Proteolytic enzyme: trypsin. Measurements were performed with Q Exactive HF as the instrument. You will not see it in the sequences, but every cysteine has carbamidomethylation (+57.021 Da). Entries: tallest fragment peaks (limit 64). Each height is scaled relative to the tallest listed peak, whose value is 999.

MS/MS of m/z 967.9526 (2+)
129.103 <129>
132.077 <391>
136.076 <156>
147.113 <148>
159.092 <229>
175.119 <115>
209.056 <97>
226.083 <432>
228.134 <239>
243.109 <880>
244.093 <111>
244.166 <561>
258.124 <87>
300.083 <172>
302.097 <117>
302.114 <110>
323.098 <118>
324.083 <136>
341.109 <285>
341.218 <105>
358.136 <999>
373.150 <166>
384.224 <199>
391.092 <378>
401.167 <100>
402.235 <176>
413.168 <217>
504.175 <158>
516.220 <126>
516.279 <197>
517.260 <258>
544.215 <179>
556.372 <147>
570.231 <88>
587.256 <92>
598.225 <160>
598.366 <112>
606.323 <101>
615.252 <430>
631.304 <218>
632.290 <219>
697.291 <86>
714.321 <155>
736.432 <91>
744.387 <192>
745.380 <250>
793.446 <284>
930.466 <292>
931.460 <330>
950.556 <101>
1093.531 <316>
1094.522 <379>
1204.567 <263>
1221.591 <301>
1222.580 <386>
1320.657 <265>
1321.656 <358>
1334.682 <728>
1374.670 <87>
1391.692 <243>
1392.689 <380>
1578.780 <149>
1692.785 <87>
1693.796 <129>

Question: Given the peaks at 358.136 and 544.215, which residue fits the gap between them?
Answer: Between the peaks lies a gap of 186.079, matching tryptophan (W), for which the residue mass is 186.079.

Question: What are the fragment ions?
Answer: y1 +K = 147.113; y2 +P = 244.166; y4 +GT = 402.235; y5 +N = 516.279; y6 +D = 631.304; y7 +I = 744.387; y8 +W = 930.466; y9 +Y = 1093.531; y10 +Q = 1221.591; y11 +V = 1320.657; y12 +A = 1391.692; b2 +NQ = 243.109; b3 +D = 358.136; b4 +W = 544.215; b5 +A = 615.252; b6 +V = 714.321; y1-H2O = 129.103; y4-H2O = 384.224; y10-NH3 = 1204.567; y12-NH3 = 1374.670; b2-NH3 = 226.083; b3-NH3 = 341.109; b5-NH3 = 598.225; b6-NH3 = 697.291; a4 = 516.220; a5 = 587.256; internal VQ = 228.134; internal QD = 244.093; internal WA = 258.124; internal DW = 302.114; internal DWA = 373.150; imm Y = 136.076; imm W = 159.092; y11 iso1 = 1321.656; y12 iso1 = 1392.689

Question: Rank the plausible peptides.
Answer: NQDWAVQYWIDNGTPK
Assignment confidence: 0.99

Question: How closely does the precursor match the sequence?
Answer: The theoretical value, m/z 967.9552, yields a relative error of -2.7 ppm.